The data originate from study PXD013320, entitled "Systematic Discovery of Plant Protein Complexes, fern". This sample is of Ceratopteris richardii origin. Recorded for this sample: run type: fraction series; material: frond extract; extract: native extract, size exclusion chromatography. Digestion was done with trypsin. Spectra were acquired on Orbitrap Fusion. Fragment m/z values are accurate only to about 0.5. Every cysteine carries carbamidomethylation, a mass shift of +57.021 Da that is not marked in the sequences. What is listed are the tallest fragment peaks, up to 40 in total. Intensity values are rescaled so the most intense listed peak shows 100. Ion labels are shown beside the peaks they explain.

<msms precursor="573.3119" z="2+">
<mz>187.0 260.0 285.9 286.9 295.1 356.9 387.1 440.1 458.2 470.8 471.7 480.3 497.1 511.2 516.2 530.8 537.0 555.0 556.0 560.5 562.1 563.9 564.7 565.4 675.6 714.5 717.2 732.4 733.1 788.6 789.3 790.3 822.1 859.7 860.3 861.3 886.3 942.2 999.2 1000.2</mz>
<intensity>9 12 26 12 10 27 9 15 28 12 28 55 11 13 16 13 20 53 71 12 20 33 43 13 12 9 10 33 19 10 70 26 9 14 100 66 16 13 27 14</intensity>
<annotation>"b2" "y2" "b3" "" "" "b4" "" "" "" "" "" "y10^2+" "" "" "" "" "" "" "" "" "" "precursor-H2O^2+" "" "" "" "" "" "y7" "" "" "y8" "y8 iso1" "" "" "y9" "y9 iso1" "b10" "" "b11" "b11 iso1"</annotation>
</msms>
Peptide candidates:
1) DAVAGGSTQVIK, probability 0.99
Modified residues: none
Elemental formula: C48H84N14O18
Monoisotopic mass: 1144.6088 Da
Mass error: +0.4 ppm
Matched intensity: 51%
Bond coverage: 6 of 11
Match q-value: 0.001
Source protein: Uncharacterized protein (KP509_36G024300, A0A8T2QBC0)
Residues: 648-659
Precursor neutral mass: 1144.609 Da
Residues the ladder does not order: D1-A2, G6-V10